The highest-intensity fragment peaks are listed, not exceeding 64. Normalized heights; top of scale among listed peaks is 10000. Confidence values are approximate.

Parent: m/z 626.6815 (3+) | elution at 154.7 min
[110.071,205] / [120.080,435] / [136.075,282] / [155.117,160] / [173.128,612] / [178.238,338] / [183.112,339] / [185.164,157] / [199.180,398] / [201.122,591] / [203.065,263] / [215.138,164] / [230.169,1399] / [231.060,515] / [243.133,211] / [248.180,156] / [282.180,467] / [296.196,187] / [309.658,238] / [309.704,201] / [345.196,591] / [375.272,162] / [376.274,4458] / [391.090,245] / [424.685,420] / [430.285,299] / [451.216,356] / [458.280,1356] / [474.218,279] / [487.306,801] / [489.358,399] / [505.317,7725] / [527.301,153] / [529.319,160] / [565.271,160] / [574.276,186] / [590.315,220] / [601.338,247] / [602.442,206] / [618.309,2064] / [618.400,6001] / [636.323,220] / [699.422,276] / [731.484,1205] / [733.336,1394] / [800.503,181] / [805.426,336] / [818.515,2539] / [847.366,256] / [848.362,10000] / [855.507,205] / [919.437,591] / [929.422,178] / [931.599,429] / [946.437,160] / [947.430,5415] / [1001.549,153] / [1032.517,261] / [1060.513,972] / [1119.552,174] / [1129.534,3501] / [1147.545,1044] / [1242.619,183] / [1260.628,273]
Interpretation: [TMT6plex]-DIC[Carbamidomethyl]N[Deamidated]DVLSLLEK[TMT6plex]
Certainty: confident
Mods: a TMT 6/10/11-plex tag on the N-terminus, carbamidomethylation on C3, deamidation on N4 and a TMT 6/10/11-plex tag on K12
Explained intensity: 88%
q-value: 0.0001
Protein match: 14-3-3 domain-containing protein (YWHAZ, A0ABI7YZZ8)
Protein positions: 92-103
Taxon: Felis catus
Observed mass: 1877.023 Da
Peaks accounted for:
| m/z | ion |
|---|---|
| 173.13 | internal-LS-CO |
| 183.11 | internal-LS-H2O |
| 201.12 | internal-LS |
| 203.07 | internal-N[Deamidated]D-CO |
| 215.14 | internal-LE-CO |
| 230.17 | cleaved tag |
| 231.06 | internal-N[Deamidated]D |
| 243.13 | internal-LE |
| 309.70 | y3++ |
| 345.20 | b1 |
| 376.27 | y1 |
| 391.09 | internal-C[Carbamidomethyl]N[Deamidated]D |
| 430.29 | a2 |
| 458.28 | b2 |
| 487.31 | y2-H2O |
| 505.32 | y2 |
| 590.32 | a3 |
| 618.31 | b3 |
| 618.40 | y3 |
| 731.48 | y4 |
| 733.34 | b4 |
| 800.50 | y5-H2O |
| 818.52 | y5 |
| 848.36 | b5 |
| 919.44 | a6 |
| 929.42 | b6-H2O |
| 931.60 | y6 |
| 947.43 | b6 |
| 1032.52 | a7 |
| 1060.51 | b7 |
| 1119.55 | a8 |
| 1129.53 | b8-H2O |
| 1147.55 | b8 |
| 1242.62 | b9-H2O |
| 1260.63 | b9 |

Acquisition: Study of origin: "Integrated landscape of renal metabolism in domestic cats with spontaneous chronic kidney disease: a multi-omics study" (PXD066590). Source organism: Felis catus. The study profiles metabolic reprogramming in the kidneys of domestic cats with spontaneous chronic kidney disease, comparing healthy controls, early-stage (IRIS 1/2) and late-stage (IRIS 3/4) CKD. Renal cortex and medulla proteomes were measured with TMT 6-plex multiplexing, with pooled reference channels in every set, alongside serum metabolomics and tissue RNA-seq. Sample conditions: material: kidney cortex. Proteins were subjected to digestion with trypsin. Run on Orbitrap Fusion Lumos.